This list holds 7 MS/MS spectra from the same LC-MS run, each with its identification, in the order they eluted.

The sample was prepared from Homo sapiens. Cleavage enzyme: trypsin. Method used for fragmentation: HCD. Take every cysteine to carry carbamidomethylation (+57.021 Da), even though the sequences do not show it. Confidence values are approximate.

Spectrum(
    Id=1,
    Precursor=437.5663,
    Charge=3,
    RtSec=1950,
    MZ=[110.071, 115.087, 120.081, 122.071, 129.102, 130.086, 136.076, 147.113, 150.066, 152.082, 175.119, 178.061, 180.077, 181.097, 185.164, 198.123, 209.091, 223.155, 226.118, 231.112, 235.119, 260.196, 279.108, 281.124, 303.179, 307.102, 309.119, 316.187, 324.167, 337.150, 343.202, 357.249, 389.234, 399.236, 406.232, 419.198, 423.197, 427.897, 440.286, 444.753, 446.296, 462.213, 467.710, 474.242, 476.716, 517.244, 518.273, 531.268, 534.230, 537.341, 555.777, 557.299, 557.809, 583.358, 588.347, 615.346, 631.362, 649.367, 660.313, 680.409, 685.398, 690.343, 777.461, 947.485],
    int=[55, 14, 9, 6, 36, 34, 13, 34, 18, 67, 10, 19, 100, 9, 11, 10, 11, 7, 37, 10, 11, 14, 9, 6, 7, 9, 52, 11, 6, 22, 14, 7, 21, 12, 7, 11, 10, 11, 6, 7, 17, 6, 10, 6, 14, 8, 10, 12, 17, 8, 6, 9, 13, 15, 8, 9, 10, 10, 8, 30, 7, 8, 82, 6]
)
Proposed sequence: [+42.0106]-HEPQPPHSVLK [near certain]
Fragment annotation: 180.077 (b1), 777.461 (y7), 152.082 (a1), 110.071 (Imm-H), 309.119 (b2), 226.118 (internal-PQ), 129.102 (y1-H2O), 147.113 (y1), 130.086 (y1-NH3), 680.409 (y6), 389.234 (y7²⁺), 446.296 (y4), 534.230 (b4), 583.358 (y5), 260.196 (y2), 476.716 (b8²⁺), 235.119 (internal-PH), 467.710 (b8-H2O²⁺), 518.273 (internal-PPHSV), 198.123 (internal-PQ-CO), 517.244 (b9-H2O²⁺), 444.753 (y8-NH3²⁺), 281.124 (a2), 324.167 (internal-HSV)

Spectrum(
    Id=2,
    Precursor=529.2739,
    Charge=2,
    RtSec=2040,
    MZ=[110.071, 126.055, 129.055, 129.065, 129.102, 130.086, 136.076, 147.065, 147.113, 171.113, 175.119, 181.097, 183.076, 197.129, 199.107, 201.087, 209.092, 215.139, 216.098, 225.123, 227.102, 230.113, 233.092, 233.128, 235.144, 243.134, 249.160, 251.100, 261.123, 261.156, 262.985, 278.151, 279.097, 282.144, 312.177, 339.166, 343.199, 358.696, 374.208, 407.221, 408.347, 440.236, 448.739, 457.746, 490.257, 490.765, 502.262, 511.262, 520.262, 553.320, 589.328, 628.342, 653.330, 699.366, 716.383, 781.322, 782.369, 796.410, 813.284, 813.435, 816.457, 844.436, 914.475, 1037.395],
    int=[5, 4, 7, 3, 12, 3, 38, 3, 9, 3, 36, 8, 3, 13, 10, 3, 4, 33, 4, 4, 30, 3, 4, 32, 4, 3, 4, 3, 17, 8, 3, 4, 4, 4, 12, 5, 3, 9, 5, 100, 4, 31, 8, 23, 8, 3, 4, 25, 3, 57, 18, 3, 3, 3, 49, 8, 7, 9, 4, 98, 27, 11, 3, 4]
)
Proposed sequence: [+42.0106]-TTPYLQHR [near certain]
Fragment annotation: 407.221 (y6²⁺), 813.435 (y6), 553.320 (y4), 716.383 (y5), 136.076 (Imm-Y), 175.119 (y1), 233.128 (internal-PY-CO), 440.236 (y3), 227.102 (b2-H2O), 457.746 (y7²⁺), 261.123 (internal-PY), 312.177 (y2), 199.107 (internal-TP), 358.696 (y5²⁺), 796.410 (y6-NH3), 181.097 (internal-TP-H2O), 448.739 (y7-H2O²⁺), 110.071 (Imm-H), 374.208 (internal-PYL), 502.262 (internal-PYLQ), 914.475 (y7), 171.113 (internal-TP-CO)

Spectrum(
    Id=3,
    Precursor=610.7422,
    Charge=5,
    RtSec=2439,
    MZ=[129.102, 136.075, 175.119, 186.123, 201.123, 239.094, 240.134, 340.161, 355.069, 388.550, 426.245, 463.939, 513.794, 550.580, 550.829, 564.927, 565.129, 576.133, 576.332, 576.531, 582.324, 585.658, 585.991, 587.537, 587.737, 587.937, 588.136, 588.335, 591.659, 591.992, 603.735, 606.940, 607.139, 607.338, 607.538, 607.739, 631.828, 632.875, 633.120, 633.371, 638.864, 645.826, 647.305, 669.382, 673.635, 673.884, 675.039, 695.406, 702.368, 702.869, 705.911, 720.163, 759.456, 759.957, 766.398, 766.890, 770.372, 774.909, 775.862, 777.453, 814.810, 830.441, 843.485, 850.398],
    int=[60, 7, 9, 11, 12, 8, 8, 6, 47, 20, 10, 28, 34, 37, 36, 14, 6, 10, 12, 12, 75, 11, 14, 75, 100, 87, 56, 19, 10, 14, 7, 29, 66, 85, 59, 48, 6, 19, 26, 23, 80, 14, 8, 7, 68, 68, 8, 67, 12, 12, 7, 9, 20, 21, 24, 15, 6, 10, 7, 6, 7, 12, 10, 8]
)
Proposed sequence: DGGKYSLEQRGVLQKLIHHRKETLSR at M+1 [very likely]
Fragment annotation: 587.737 (y25⁵⁺ isotope), 587.937 (y25⁵⁺ 2nd isotope), 607.338 (precursor-NH3⁵⁺ isotope), 638.864 (y10²⁺), 582.324 (y9²⁺), 587.537 (y25⁵⁺), 695.406 (y11²⁺), 607.139 (precursor-NH3⁵⁺), 607.538 (precursor-NH3⁵⁺ 2nd isotope), 588.136 (y25⁵⁺ 3rd isotope), 607.739 (precursor-NH3⁵⁺ 3rd isotope), 513.794 (y8²⁺), 606.940 (precursor-H2O⁵⁺), 463.939 (y11³⁺), 766.398 (b14²⁺), 759.957 (y12²⁺ isotope), 388.550 (y9³⁺), 759.456 (y12²⁺), 645.826 (b12²⁺), 591.992 (b16³⁺ isotope), 702.869 (b13²⁺ isotope), 830.441 (b15²⁺), 576.531 (y24⁵⁺ 2nd isotope), 576.332 (y24⁵⁺ isotope), 702.368 (b13²⁺), 843.485 (y21³⁺), 591.659 (b16³⁺), 576.133 (y24⁵⁺), 426.245 (y10³⁺), 175.119 (y1), 675.039 (b18³⁺), 850.398 (b8), 136.075 (Imm-Y), 340.161 (b4-H2O)

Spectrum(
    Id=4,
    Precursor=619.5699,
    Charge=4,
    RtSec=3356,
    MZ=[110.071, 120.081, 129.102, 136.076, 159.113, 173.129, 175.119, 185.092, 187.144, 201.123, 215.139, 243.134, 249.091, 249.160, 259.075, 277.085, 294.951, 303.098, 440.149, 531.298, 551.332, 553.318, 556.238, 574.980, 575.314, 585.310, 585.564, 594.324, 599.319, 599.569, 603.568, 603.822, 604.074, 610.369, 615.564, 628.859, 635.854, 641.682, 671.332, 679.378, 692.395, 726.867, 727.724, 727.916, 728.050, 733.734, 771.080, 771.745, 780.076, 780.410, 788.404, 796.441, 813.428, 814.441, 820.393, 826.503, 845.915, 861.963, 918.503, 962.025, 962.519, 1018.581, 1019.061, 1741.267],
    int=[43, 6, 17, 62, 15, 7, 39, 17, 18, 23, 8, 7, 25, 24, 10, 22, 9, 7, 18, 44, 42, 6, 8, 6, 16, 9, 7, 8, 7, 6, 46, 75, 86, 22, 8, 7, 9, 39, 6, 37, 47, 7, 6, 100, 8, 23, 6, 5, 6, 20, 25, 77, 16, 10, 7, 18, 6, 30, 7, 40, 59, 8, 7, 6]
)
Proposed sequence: M[+15.9949]EYLSLMHAIVRTTPYLQHR [near certain]
Fragment annotation: 727.916 (y12²⁺), 604.074 (precursor-CH4SO⁴⁺ 2nd isotope), 796.441 (y13²⁺), 603.822 (precursor-CH4SO⁴⁺ isotope), 136.076 (Imm-Y), 962.519 (y16²⁺ isotope), 692.395 (y11²⁺), 603.568 (precursor-CH4SO⁴⁺), 531.298 (y13³⁺), 110.071 (Imm-H), 962.025 (y16²⁺), 175.119 (y1), 641.682 (y16³⁺), 679.378 (y17³⁺), 861.963 (y14²⁺), 249.091 (a2), 201.123 (internal-LS), 733.734 (y18³⁺), 277.085 (b2), 440.149 (b3), 813.428 (y6), 259.075 (b2-H2O), 635.854 (y10²⁺), 173.129 (internal-LS-CO), 918.503 (y15²⁺), 820.393 (b7-CH4SO), 553.318 (y4), 574.980 (y14³⁺)

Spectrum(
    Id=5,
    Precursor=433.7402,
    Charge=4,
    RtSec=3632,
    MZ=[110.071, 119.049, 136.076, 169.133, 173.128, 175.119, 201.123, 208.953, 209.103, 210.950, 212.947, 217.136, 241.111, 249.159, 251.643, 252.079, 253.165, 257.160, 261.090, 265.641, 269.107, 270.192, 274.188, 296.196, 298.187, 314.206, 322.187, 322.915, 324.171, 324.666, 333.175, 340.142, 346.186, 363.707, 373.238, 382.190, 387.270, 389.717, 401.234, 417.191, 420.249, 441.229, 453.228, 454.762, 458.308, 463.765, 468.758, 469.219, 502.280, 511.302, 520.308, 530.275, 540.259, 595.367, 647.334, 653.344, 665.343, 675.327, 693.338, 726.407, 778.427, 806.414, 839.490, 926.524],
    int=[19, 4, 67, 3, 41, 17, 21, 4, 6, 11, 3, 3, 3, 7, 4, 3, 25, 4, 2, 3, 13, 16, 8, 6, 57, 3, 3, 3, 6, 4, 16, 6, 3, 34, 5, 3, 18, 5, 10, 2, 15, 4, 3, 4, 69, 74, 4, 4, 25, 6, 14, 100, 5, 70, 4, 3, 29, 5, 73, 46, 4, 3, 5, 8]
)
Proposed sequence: LRMEYLSLMHAIVR [near certain]
Fragment annotation: 530.275 (b4), 463.765 (y8²⁺), 693.338 (b5), 595.367 (y5), 458.308 (y4), 136.076 (Imm-Y), 298.187 (y5²⁺), 726.407 (y6), 173.128 (internal-LS-CO), 363.707 (y6²⁺), 665.343 (a5), 253.165 (b2-NH3), 502.280 (a4), 201.123 (internal-LS), 110.071 (Imm-H), 387.270 (y3), 175.119 (y1), 270.192 (b2), 420.249 (y7²⁺), 520.308 (y9²⁺), 269.107 (internal-MH), 401.234 (b3), 926.524 (y8), 274.188 (y2), 209.103 (internal-HA), 511.302 (y9-H2O²⁺), 340.142 (internal-MHA), 296.196 (internal-LSL-H2O), 675.327 (b5-H2O), 839.490 (y7), 373.238 (a3), 257.160 (y2-NH3), 454.762 (y8-H2O²⁺), 469.219 (internal-SLMH), 778.427 (a6), 453.228 (internal-LMHA), 806.414 (b6), 322.187 (internal-HAI), 265.641 (b4²⁺), 241.111 (internal-MH-CO), 382.190 (internal-LMH), 314.206 (internal-LSL), 261.090 (internal-ME), 417.191 (internal-RME)

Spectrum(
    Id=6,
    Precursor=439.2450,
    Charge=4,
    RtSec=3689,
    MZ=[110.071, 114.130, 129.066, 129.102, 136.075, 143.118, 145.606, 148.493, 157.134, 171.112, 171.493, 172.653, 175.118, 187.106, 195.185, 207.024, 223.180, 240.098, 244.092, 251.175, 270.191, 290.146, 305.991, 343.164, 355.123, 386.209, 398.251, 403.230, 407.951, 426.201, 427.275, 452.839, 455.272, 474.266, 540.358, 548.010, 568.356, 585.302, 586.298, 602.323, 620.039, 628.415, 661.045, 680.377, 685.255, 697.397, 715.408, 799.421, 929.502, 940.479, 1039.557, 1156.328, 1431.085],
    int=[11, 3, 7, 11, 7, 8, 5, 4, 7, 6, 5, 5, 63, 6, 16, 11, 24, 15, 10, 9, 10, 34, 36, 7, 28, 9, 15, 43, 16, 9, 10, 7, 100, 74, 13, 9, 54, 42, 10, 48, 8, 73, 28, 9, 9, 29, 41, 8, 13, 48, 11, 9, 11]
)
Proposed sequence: RLQGLEQDVLQAIDR [near certain]
Fragment annotation: 455.272 (b4), 474.266 (y4), 175.118 (y1), 568.356 (b5), 602.323 (y5), 940.479 (b8), 403.230 (y3), 585.302 (y5-NH3), 715.408 (y6), 290.146 (y2), 697.397 (b6), 398.251 (b3), 929.502 (y8), 540.358 (a5), 1039.557 (b9), 270.191 (b2), 244.092 (internal-QD), 427.275 (a4), 680.377 (b6-NH3), 799.421 (y14²⁺), 143.118 (internal-GL-CO), 171.112 (internal-GL)

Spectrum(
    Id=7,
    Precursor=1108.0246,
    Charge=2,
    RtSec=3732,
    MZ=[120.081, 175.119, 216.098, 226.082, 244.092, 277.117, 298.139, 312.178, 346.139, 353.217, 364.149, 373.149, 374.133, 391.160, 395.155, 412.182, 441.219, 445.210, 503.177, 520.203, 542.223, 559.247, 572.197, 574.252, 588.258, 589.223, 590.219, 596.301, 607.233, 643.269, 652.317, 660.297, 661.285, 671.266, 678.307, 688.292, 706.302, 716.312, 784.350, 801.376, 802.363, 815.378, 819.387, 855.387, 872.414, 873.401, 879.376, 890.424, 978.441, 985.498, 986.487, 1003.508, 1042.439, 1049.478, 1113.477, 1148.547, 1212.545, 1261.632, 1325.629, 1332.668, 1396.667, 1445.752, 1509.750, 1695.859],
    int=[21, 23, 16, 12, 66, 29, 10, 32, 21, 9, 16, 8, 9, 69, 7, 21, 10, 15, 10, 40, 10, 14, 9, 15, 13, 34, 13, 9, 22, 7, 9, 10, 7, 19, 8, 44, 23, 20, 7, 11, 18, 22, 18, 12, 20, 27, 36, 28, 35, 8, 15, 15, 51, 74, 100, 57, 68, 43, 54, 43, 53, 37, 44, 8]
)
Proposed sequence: NEFESVLALVAYYQM[+15.9949]EHR [near certain]
Fragment annotation: 1113.477 (y8), 1049.478 (y8-CH4SO), 391.160 (b3), 1212.545 (y9), 244.092 (b2), 1148.547 (y9-CH4SO), 1325.629 (y10), 1396.667 (y11), 1042.439 (y7), 688.292 (b6-H2O), 1509.750 (y12), 1332.668 (y11-CH4SO), 1261.632 (y10-CH4SO), 520.203 (b4), 1445.752 (y12-CH4SO), 879.376 (y6), 978.441 (y7-CH4SO), 589.223 (b5-H2O), 312.178 (y2), 277.117 (internal-EF), 890.424 (b8), 873.401 (b8-NH3), 706.302 (b6), 175.119 (y1), 815.378 (y6-CH4SO), 607.233 (b5), 120.081 (Imm-F), 346.139 (internal-FES-H2O), 716.312 (y5), 872.414 (b8-H2O), 802.363 (b7-NH3), 819.387 (b7), 364.149 (internal-FES), 216.098 (a2), 986.487 (y16²⁺), 1003.508 (b9), 588.258 (y4), 226.082 (b2-H2O), 801.376 (b7-H2O), 503.177 (b4-NH3), 441.219 (y3), 374.133 (b3-NH3), 652.317 (y5-CH4SO), 1695.859 (y14), 678.307 (a6), 985.498 (b9-H2O), 373.149 (b3-H2O)